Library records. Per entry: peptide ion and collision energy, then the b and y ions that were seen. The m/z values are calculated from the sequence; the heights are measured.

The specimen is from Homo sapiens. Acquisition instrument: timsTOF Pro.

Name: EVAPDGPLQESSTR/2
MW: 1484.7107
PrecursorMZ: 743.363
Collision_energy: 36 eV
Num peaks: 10
363.199 56 y3
450.231 55 y4
579.273 65 y5
707.332 52 y6
917.469 49 y8
974.490 60 y9
1036.495 100 b10
1089.517 48 y10
1186.570 57 y11
1257.607 55 y12

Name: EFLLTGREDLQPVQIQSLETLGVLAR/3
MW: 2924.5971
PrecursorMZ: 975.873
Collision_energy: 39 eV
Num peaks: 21
246.156 94 y2
277.118 46 b2
359.240 28 y3
503.286 79 b4
515.330 54 y5
593.843 100 y11 2+
651.838 65 b11 2+
700.364 61 b12 2+
714.414 62 y13 2+
729.462 50 y7
812.475 91 y15 2+
813.928 46 b14 2+
858.504 26 y8
870.470 40 b15 2+
934.499 35 b16 2+
1058.620 42 y10
1061.526 40 b9
1174.610 31 b10
1186.679 64 y11
1302.669 34 b11
1427.822 17 y13

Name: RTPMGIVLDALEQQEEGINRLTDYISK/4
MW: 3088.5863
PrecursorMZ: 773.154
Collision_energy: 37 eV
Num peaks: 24
492.271 83 b9 2+
498.280 62 y8 2+
510.292 69 y4
527.789 66 b10 2+
543.271 51 b5
640.354 49 y11 2+
656.355 88 b6
704.875 73 y12 2+
755.423 100 b7
769.396 97 y13 2+
833.426 40 y14 2+
868.507 50 b8
897.455 71 y15 2+
934.465 17 b17 2+
961.976 74 y16 2+
983.534 46 b9
1018.518 40 y17 2+
1054.037 45 y18 2+
1054.571 52 b10
1109.595 13 y9
1111.550 69 y19 2+
1168.092 65 y20 2+
1217.627 42 y21 2+
1296.698 34 b12

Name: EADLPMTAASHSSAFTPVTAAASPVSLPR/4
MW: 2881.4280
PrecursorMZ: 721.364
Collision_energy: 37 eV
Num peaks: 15
272.172 27 y2
316.114 7 b3
334.708 67 y6 2+
378.224 62 y7 2+
429.198 77 b4
472.288 52 y4
668.409 93 y6
755.441 94 y7
758.339 8 b7
826.478 100 y8
857.891 75 b17 2+
897.515 65 y9
968.552 42 y10
1069.600 44 y11
1168.668 59 y12

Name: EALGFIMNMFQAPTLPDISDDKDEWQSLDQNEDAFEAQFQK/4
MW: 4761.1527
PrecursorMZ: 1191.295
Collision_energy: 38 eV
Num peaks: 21
422.240 88 y3
550.298 56 y4
606.780 66 y10 2+
621.336 7 y5
631.345 57 b6
727.831 100 y12 2+
750.378 57 y6
762.385 16 b7
876.428 35 b8
897.446 78 y7
949.432 36 y16 2+
968.484 42 y8
1007.469 61 b9
1042.471 49 y17 2+
1083.510 52 y9
1218.085 32 b22 2+
1282.596 59 b11
1326.596 43 y11
1497.188 43 b26 2+
1549.678 13 y26 2+
1551.733 6 b14

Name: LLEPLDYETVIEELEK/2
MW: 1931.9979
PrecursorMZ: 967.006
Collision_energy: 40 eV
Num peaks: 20
227.175 62 b2
356.218 75 b3
389.239 50 y3
453.271 60 b4
518.282 37 y4
566.355 23 b5
647.325 58 y5
681.382 51 b6
760.409 78 y6
844.445 78 b7
859.477 100 y7
960.525 9 y8
973.488 47 b8
1074.535 35 b9
1089.567 38 y9
1252.631 60 y10
1367.658 28 y11
1415.730 9 b12
1480.742 51 y12
1577.795 50 y13

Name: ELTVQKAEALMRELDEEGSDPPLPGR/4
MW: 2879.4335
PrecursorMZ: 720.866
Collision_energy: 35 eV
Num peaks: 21
318.695 64 y6 2+
329.193 49 y3
344.182 31 b3
376.208 47 y7 2+
442.277 23 y4
443.250 33 b4
539.330 100 y5
571.309 59 b5
636.383 87 y6
770.441 44 b7
806.940 54 b14 2+
833.905 49 y15 2+
838.442 40 y8
864.453 52 b15 2+
895.463 46 y9
899.483 7 b8
928.975 61 b16 2+
993.496 64 b17 2+
1022.007 61 b18 2+
1056.007 30 y19 2+
1123.036 61 b20 2+

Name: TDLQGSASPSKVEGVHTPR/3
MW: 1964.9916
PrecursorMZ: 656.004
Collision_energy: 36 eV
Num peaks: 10
272.172 58 y2
330.166 51 b3
510.278 23 y4
515.246 48 b5
555.307 100 y10 2+
666.368 37 y6
726.384 61 y14 2+
754.894 58 y15 2+
894.479 52 y8
1022.574 57 y9